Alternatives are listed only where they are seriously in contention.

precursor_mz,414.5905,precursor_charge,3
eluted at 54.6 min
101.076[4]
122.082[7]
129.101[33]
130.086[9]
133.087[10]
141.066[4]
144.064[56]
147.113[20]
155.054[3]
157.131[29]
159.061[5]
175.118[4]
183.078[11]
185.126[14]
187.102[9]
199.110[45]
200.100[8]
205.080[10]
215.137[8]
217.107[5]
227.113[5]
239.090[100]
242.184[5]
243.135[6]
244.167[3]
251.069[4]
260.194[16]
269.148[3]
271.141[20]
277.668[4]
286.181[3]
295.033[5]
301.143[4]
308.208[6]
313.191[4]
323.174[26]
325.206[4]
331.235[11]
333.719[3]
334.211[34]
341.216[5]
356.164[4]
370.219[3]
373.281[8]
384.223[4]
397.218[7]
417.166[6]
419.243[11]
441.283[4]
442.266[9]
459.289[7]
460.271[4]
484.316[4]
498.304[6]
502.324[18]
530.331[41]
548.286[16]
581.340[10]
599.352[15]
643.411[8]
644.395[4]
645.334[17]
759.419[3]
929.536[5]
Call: AIKGQTLAQALK [toss-up] / ALKGQTLAQALK [toss-up]
The I/L forms fit the peaks equally well.
Observed mass: 1240.750 Da
Peak assignments (first sequence): 129.10 -> y1-H2O; 130.09 -> y1-NH3; 147.11 -> y1; 157.13 -> a2; 185.13 -> b2; 242.18 -> y2-H2O; 260.19 -> y2; 271.14 -> int AQA; 331.24 -> y3; 384.22 -> int LAQA; 441.28 -> y4-H2O; 442.27 -> y4-NH3; 459.29 -> y4; 498.30 -> b5; 530.33 -> y5; 581.34 -> b6-H2O; 599.35 -> b6; 643.41 -> y6; 929.54 -> y9

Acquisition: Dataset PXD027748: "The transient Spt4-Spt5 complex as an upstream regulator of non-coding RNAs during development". Sample: Paramecium tetraurelia. Recorded for this sample: material: whole-cell extract; time: beginning of sexual cycle (meiosis); medium: WGP medium, then starved; extract: anti-FLAG immunoprecipitate. The peptides result from digestion with trypsin. Recorded on Q Exactive.